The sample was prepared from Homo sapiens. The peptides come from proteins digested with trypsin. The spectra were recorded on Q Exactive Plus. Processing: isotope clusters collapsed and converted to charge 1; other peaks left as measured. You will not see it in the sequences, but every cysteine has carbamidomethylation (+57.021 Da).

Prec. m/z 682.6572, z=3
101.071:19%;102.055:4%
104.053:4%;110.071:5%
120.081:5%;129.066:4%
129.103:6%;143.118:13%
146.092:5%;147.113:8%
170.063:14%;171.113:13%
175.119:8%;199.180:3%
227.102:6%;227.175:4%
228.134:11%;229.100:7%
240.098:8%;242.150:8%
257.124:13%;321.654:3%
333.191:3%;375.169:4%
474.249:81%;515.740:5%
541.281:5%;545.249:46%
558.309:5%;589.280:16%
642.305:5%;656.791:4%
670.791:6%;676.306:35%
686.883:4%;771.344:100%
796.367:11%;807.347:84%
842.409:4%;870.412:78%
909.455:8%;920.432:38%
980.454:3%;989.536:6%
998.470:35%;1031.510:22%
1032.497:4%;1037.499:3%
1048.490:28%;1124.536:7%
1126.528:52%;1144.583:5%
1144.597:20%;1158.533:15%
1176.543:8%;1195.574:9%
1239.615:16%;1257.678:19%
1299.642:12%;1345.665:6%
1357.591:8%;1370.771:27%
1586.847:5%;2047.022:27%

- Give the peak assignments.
  Imm-Q = 101.071; Imm-E = 102.055; Imm-M = 104.053; y_1 = 175.119; int(PE) = 227.102; int(VQ) = 228.134; int(QI) = 242.150; int(QQ) = 257.124; b_6^2 = 321.654; y_4 = 474.249; y_9-H2O^2 = 515.740; b_5 = 545.249; y_5 = 589.280; b_6 = 642.305; y_6 = 676.306; b_7 = 771.344; y_7 = 807.347; b_8 = 870.412; y_8 = 920.432; b_9-H2O = 980.454; b_9 = 998.470; y_9 = 1048.490; b_10 = 1126.528; y_10-H2O = 1158.533; y_10 = 1176.543; b_11 = 1239.615

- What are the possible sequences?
  RAMADPEVQQIMSDPAMR
Match confidence: 99%
Competing matches: -

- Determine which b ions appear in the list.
  b5, b6, b7, b8, b9, b10 and b11.